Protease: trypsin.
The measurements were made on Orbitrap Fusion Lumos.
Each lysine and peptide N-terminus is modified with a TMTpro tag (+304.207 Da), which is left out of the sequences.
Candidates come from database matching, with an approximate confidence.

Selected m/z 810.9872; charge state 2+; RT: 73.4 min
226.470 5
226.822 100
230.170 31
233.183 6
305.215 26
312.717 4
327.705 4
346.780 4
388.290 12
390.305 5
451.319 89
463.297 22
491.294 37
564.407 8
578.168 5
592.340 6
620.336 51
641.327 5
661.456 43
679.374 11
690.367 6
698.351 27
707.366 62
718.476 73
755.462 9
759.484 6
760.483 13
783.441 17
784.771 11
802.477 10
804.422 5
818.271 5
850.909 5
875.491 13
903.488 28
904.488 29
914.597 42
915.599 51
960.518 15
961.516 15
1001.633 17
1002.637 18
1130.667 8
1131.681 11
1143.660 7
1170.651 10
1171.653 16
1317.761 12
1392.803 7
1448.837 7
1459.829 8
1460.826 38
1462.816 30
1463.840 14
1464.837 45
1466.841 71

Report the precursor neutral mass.
First m/z − 1.00728, then × 2: 1619.960 Da.

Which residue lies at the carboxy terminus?
Lysine [K].

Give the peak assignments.
- 451.319: y1 +K
- 564.407: y2 +I
- 661.456: y3 +P
- 718.476: y4 +G
- 914.597: y6 +PV
- 1001.633: y7 +S
- 1130.667: y8 +E
- 491.294: b1 +W
- 620.336: b2 +E
- 707.366: b3 +S
- 804.422: b4 +P
- 903.488: b5 +V
- 960.518: b6 +G
- 1170.651: b8 +PI
- 463.297: a1
- 592.340: a2
- 679.374: a3
- 875.491: a5
- 802.477: precursor-NH3++
- 305.215: tag ion
- 904.488: b5 M+1
- 961.516: b6 M+1
- 1002.637: y7 M+1

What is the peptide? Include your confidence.
WESPVGPIK
Assignment confidence: 99%

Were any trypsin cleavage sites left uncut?
Missed cleavages: none.

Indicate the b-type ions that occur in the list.
b1, b2, b3, b4, b5, b6 and b8.

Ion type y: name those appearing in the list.
y1, y2, y3, y4, y6, y7 and y8.